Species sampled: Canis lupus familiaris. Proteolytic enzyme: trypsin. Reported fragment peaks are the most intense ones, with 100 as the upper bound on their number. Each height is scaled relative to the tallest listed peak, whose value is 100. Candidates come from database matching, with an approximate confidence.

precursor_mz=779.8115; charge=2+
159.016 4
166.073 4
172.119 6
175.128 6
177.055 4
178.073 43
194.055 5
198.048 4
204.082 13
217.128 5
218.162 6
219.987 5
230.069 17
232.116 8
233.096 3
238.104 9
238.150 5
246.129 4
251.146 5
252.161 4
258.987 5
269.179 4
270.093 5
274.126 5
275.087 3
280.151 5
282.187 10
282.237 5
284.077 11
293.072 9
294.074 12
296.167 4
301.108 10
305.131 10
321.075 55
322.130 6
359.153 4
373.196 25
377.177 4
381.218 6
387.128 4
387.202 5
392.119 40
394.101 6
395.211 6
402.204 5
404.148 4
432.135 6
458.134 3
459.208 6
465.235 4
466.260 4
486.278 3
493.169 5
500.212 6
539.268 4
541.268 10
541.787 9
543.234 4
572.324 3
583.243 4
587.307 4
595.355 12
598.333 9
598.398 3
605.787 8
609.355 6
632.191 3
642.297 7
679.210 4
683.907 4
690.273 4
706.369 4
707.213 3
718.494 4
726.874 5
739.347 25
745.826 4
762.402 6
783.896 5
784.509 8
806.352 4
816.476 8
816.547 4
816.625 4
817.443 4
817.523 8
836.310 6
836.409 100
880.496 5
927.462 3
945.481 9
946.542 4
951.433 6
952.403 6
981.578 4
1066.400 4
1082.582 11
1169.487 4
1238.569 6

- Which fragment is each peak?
  293.072 = a(2), 296.167 = int PPT, 321.075 = b(2), 381.218 = y(3), 392.119 = b(3), 493.169 = b(4), 541.268 = y(4), 642.297 = y(5), 739.347 = y(6), 836.409 = y(7), 951.433 = y(8), 1238.569 = y(11)

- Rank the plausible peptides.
  C(cam)C(cam)ATDDPPTC(cam)YAK
Match confidence: confident
Other possibilities: none in contention

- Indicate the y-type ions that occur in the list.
  y3, y4, y5, y6, y7, y8 and y11.

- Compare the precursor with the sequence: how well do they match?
  Since the calculated m/z is 779.8022, the error works out to +12.0 ppm.